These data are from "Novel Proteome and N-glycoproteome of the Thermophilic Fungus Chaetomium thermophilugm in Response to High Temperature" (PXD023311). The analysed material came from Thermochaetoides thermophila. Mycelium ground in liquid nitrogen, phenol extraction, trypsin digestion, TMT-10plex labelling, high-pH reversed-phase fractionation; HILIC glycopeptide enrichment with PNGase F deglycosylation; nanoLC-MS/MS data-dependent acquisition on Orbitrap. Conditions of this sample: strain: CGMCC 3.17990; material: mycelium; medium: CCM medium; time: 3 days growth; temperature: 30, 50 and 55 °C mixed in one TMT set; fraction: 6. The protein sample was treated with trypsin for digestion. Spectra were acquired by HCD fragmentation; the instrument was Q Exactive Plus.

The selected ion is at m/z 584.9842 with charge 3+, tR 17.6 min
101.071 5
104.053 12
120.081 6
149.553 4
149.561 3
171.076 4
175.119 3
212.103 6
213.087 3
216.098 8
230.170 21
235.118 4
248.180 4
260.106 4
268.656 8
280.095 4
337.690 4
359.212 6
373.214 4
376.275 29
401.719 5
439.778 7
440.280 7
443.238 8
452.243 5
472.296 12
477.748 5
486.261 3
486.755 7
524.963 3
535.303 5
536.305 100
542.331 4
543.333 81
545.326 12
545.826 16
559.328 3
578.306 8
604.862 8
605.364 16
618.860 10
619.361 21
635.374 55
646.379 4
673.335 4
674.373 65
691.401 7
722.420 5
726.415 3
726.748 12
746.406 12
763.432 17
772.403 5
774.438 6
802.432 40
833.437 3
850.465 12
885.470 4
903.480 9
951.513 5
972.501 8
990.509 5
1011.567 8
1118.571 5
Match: [TMT6plex]-ELAMQTSQVC[Carbamidomethyl]K[TMT6plex] (secure)
Modified residues: a TMT 6/10/11-plex tag on the N-terminus, carbamidomethylation on C10 and a TMT 6/10/11-plex tag on K11
Theoretical neutral mass: 1751.9316 Da
Precursor mass error: -0.5 ppm
Share of listed intensity explained: 68%
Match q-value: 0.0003
Neutral mass: 1751.931 Da
Peak assignments: 376.28 y1 +K[TMT6plex] | 536.31 y2 +C[Carbamidomethyl] | 268.66 y2²⁺ | 635.37 y3 +V | 763.43 y4 +Q | 850.47 y5 +S | 951.51 y6 +T | 359.21 b1 +[TMT6plex]-E | 472.30 b2 +L | 543.33 b3 +A | 674.37 b4 +M | 802.43 b5 +Q | 903.48 b6 +T | 990.51 b7 +S | 1118.57 b8 +Q | 746.41 y4-NH3 | 833.44 y5-NH3 | 885.47 b6-H2O | 972.50 b7-H2O | 646.38 a4 | 774.44 a5 | 216.10 internal-SQ | 260.11 internal-MQ | 101.07 imm(Q) | 104.05 imm(M) | 230.17 intact tag